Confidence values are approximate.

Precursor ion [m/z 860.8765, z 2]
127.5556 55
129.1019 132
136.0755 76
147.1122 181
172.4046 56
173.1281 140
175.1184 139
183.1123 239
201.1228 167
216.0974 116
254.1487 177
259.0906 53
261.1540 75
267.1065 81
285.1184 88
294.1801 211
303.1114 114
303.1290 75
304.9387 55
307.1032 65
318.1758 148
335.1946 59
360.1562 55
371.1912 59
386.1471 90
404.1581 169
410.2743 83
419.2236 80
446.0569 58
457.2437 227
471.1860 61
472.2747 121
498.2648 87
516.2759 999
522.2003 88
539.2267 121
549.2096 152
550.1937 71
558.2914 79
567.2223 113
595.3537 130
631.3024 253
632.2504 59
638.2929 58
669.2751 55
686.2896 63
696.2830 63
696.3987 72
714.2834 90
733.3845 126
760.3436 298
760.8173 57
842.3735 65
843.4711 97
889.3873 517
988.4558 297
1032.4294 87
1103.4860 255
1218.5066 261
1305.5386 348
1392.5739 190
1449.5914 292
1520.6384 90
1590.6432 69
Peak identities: 147.1122 [y1] | 261.1540 [y2] | 318.1758 [y3] | 419.2236 [y4] | 516.2759 [y5] | 631.3024 [y6] | 760.3436 [y7] | 889.3873 [y8] | 988.4558 [y9] | 1103.4860 [y10] | 1218.5066 [y11] | 1305.5386 [y12] | 1392.5739 [y13] | 1449.5914 [y14] | 1520.6384 [y15] | 760.8173 [y15++] | 201.1228 [b2] | 129.1019 [y1-H2O] | 498.2648 [y5-H2O] | 1590.6432 [y16-NH3] | 183.1123 [b2-H2O] | 254.1487 [b3-H2O] | 173.1281 [a2] | 216.0974 [internal SAG] | 259.0906 [internal EE] | 303.1290 [internal SAGS]
Ranking: {"LSAGSSDDVEEDPTGNK": "99%"}
Modifications: none
Molecular formula: C68H109N19O33
Precursor error: -2.9 ppm
Intensity explained: 61%
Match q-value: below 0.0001
Measured neutral mass: 1719.738 Da
Order taken from the database: L1-S2

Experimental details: The sample was prepared from Actinia fragacea. Sample details: material: nematocysts; extract: SDT buffer protein extract, trypsin digest. The proteins underwent trypsin digestion. Spectrometer: Q Exactive HF.